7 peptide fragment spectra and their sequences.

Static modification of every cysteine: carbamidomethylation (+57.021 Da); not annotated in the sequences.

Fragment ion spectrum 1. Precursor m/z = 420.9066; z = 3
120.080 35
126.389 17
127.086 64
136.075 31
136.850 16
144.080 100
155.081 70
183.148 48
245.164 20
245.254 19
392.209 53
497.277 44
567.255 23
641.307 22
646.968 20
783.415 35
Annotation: 783.415 y7; 392.209 y7 2+; 497.277 y9 2+; 155.081 b2; 127.086 a2
First choice: GPLPISHDVLGR
Conf.: fairly high
Close rivals: n/a
Formula: C56H93N17O16
Mass error: -0.5 ppm

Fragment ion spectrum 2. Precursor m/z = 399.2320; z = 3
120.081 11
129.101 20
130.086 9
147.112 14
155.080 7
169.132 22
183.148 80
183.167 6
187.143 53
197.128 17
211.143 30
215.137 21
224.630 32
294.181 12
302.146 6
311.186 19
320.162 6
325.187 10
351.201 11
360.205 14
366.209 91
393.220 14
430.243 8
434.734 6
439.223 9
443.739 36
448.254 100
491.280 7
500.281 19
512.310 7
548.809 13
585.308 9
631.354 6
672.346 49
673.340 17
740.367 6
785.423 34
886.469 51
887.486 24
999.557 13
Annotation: 147.112 y1; 294.181 y2; 351.201 y3; 448.254 y4; 224.630 y4 2+; 585.308 y5; 672.346 y6; 785.423 y7; 393.220 y7 2+; 886.469 y8; 443.739 y8 2+; 999.557 y9; 500.281 y9 2+; 548.809 y10 2+; 366.209 y10 3+; 197.128 b2; 129.101 y1-H2O; 130.086 y1-NH3; 430.243 y4-H2O; 434.734 y8-H2O 2+; 491.280 y9-H2O 2+; 169.132 a2; 155.080 int(PG); 183.148 int(PL-CO); 187.143 int(LT-CO); 211.143 int(PL); 215.137 int(LT); 302.146 int(PGF); 120.081 imm(F)
First choice: VPLTLSHPGFK
Conf.: high
Close rivals: n/a
Formula: C57H90N14O14
Mass error: -1.6 ppm

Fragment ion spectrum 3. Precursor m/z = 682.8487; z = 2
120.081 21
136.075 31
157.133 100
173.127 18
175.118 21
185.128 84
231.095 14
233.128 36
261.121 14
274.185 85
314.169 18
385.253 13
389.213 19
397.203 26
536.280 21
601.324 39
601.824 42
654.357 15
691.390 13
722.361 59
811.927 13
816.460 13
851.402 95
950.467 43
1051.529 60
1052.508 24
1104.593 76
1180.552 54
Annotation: 175.118 y1; 274.185 y2; 389.213 y3; 536.280 y4; 722.361 y5; 851.402 y6; 950.467 y7; 1180.552 y9; 185.128 b2; 314.169 b3; 397.203 b4-H2O; 157.133 a2; 231.095 int(ET); 120.081 imm(F)
First choice: ALETVEWFDVR
Conf.: high
Close rivals: n/a
Formula: C63H93N15O19
Mass error: +4.1 ppm

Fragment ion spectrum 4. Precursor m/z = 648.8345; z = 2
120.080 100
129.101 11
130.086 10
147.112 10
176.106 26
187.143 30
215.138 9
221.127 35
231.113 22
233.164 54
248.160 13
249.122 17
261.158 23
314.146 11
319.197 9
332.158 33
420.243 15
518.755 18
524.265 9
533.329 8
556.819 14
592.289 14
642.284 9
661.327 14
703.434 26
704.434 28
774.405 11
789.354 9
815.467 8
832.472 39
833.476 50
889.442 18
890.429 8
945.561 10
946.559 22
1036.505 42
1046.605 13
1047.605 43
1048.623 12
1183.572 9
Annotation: 147.112 y1; 248.160 y2; 524.265 y4; 661.327 y5; 774.405 y6; 889.442 y7; 1036.505 y8; 518.755 y8 2+; 1183.572 y9; 592.289 y9 2+; 261.158 b2; 129.101 y1-H2O; 130.086 y1-NH3; 233.164 a2; 120.080 imm(F)
First choice: LFFDLHEFTK
Conf.: high
Close rivals: n/a
Formula: C64H89N13O16
Mass error: -0.4 ppm

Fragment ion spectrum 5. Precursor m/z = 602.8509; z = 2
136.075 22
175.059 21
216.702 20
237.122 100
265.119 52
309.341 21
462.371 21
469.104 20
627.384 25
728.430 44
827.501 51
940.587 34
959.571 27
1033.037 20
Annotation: 627.384 y5; 728.430 y6; 827.501 y7; 940.587 y8; 265.119 b2; 237.122 a2; 136.075 imm(Y)
First choice: TYLVTPELLR
Conf.: fairly high
Close rivals: n/a
Formula: C56H93N13O16
Mass error: +0.8 ppm

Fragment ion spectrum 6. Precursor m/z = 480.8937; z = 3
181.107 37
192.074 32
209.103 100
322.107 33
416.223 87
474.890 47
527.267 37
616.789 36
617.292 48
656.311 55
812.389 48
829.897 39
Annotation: 527.267 y4; 656.311 y5; 812.389 y7; 616.789 y11 2+; 209.103 b2; 181.107 a2; 474.890 precursor-H2O 3+; 322.107 int(SSM[Oxidation]); 617.292 y11 2+ iso1
First choice: AHSSM[Oxidation]VGVEHSQR
Conf.: fairly high
Close rivals: n/a
Formula: C57H93N21O21S
Mass error: +1.2 ppm

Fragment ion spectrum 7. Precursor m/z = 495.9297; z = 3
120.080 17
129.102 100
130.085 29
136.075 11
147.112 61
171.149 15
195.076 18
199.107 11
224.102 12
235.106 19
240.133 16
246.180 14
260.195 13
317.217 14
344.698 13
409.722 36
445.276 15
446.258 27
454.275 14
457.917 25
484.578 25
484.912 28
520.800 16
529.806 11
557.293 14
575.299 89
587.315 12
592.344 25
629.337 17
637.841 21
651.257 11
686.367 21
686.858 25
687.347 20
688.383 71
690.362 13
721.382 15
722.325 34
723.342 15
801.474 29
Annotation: 147.112 y1; 246.180 y2; 317.217 y3; 446.258 y4; 575.299 y5; 688.383 y6; 344.698 y6 2+; 801.474 y7; 529.806 y9 2+; 587.315 y10 2+; 637.841 y11 2+; 686.367 y12 2+; 457.917 y12 3+; 129.102 y1-H2O; 130.085 y1-NH3; 557.293 y5-H2O; 520.800 y9-H2O 2+; 195.076 b2-NH3; 199.107 int(PT)
First choice: NPTDEKIIEEAVK
Conf.: high
Close rivals: n/a
Formula: C64H108N16O24
Mass error: -3.3 ppm

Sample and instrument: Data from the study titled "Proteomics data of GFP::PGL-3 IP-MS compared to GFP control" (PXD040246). The sample was taken from Caenorhabditis elegans. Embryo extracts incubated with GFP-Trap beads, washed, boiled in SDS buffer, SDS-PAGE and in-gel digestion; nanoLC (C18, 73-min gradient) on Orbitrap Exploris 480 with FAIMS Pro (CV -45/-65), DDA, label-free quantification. The proteins were cleaved with trypsin. MS2 spectra: HCD, acquired on Orbitrap Exploris 480.